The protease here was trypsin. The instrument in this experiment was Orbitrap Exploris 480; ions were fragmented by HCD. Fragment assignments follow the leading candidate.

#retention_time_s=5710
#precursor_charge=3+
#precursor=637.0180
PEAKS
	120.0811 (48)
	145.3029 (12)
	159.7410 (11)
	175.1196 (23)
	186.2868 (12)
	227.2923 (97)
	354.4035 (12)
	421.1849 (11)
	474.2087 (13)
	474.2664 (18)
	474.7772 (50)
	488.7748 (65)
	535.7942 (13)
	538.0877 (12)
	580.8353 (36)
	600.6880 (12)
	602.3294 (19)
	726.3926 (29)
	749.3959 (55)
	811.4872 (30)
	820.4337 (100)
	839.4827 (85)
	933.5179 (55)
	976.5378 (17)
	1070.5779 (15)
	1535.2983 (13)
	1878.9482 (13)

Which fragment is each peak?
120.08 (immonium F), 175.12 (y1), 474.27 (y4), 488.77 (b8^2+), 535.79 (y9^2+), 580.84 (b10^2+), 602.33 (y5), 726.39 (b6), 749.40 (y6), 811.49 (a7), 820.43 (y7), 839.48 (b7), 933.52 (y8), 976.54 (b8), 1070.58 (y9)

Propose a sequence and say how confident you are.
FDRPPLLHLAFQALDR
Estimated probability: 0.99

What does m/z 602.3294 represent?
The signal at m/z 602.3294 is annotated y5: the last 5 residues (QALDR), charge 1+.

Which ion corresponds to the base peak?
Identity of m/z 820.4337: y7 - the last 7 residues (AFQALDR), charge 1+.